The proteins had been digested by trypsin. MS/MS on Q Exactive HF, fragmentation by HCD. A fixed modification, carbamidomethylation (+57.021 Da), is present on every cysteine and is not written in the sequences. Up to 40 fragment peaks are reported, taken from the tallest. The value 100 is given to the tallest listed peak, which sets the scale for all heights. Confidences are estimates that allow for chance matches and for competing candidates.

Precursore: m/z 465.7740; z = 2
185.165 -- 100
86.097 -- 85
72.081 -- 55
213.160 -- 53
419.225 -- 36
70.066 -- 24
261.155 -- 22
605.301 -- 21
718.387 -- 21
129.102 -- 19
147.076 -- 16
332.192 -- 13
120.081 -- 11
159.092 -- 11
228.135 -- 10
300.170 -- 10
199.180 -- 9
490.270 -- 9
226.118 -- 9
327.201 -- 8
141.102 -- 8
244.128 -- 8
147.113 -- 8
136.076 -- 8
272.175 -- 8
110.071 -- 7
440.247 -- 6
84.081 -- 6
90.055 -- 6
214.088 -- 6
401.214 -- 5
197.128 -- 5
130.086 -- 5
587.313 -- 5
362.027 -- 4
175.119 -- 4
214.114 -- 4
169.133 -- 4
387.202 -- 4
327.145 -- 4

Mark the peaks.
mz,ion
147.11,y1
261.16,y2
332.19,y3
419.23,y4
605.30,y5
718.39,y6
213.16,b2
129.10,y1-H2O
130.09,y1-NH3
244.13,y2-NH3
401.21,y4-H2O
185.17,a2
272.18,int(LW-CO)
300.17,int(LW)
387.20,int(LWS)
72.08,immonium V
84.08,immonium K-NH3
86.10,immonium L/I
159.09,immonium W

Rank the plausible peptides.
  VLLWSANK [99%]

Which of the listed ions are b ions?
b2.

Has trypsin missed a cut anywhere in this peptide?
Missed cleavages: none.